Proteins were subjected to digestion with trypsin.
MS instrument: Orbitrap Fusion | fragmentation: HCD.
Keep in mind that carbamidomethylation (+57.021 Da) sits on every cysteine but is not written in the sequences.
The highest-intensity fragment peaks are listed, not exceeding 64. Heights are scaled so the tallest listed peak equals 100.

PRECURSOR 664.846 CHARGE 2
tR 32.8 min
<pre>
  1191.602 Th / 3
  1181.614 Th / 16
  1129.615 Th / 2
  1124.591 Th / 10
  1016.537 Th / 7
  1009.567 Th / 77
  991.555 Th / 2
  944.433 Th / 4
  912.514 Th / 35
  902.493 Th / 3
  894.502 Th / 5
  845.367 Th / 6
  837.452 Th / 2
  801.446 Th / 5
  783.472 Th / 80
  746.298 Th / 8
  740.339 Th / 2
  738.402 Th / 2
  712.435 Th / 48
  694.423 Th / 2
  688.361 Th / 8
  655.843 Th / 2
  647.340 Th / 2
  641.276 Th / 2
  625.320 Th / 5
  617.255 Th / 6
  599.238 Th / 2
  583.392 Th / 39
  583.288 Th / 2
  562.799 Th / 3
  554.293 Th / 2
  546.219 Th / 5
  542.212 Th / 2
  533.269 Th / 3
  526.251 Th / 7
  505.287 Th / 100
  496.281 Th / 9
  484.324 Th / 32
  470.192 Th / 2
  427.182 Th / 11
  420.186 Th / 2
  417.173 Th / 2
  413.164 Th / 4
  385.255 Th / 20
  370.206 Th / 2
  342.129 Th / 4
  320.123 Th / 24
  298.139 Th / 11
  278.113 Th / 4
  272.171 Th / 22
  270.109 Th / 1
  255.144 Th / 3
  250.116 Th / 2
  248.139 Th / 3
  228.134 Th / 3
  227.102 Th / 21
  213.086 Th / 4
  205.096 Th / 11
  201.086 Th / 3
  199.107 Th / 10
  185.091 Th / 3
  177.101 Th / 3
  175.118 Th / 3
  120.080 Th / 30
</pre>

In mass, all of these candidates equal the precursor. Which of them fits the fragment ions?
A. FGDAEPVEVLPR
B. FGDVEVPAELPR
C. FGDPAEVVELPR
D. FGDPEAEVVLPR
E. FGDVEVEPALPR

D = FGDPEAEVVLPR. The matched b and y ions number 15 for A, 11 for B, 15 for C, 21 for D and 11 for E.

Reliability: 99%
Fragment assignments: 120.08 -> imm F, 175.12 -> y1, 177.10 -> a2, 185.09 -> internal-DP-CO, 199.11 -> internal-PE-CO, 201.09 -> internal-EA, 205.10 -> b2, 213.09 -> internal-DP, 227.10 -> internal-PE, 255.14 -> y2-NH3, 270.11 -> internal-GDP, 272.17 -> y2, 298.14 -> internal-PEA, 320.12 -> b3, 342.13 -> internal-DPE, 385.26 -> y3, 413.16 -> internal-DPEA, 417.17 -> b4, 427.18 -> internal-PEAE, 484.32 -> y4, 496.28 -> y9-H2O^2, 505.29 -> y9^2, 526.25 -> internal-PEAEV, 546.22 -> b5, 562.80 -> y10^2, 583.39 -> y5, 617.26 -> b6, 625.32 -> internal-PEAEVV, 655.84 -> prec-H2O^2, 694.42 -> y6-H2O, 712.44 -> y6, 746.30 -> b7, 783.47 -> y7, 845.37 -> b8, 894.50 -> y8-H2O, 912.51 -> y8, 944.43 -> b9, 991.56 -> y9-H2O, 1009.57 -> y9, 1124.59 -> y10, 1181.61 -> y11